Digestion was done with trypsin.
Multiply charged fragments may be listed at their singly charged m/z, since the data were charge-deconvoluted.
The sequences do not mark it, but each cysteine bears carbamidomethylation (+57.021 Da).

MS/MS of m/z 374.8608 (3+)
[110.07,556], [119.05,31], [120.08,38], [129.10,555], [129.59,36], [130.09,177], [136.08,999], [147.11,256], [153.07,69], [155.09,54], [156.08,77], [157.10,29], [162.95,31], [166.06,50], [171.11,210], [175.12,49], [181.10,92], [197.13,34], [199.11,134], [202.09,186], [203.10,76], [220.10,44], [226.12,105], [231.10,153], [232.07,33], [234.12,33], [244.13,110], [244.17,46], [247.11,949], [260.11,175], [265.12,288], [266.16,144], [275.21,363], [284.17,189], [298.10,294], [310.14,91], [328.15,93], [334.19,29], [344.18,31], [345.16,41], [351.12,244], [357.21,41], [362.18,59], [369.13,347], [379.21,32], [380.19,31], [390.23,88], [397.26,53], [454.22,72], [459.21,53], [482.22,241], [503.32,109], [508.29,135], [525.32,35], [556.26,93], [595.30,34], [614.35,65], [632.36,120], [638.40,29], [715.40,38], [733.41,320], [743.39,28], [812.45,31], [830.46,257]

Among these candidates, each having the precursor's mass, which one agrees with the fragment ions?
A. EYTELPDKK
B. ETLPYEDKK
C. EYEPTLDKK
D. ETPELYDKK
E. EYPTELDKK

Answer: E

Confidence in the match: firm
Assignments:
129.10 y(1)-H2O
129.59 y(2)-NH3++
130.09 y(1)-NH3
136.08 immonium Y
147.11 y(1)
265.12 a(2)
275.21 y(2)
310.14 int PTE-H2O
328.15 int PTE
344.18 int TEL
390.23 y(3)
459.21 int TELD
503.32 y(4)
556.26 int PTELD
614.35 y(5)-H2O
632.36 y(5)
715.40 y(6)-H2O
733.41 y(6)
812.45 y(7)-H2O
830.46 y(7)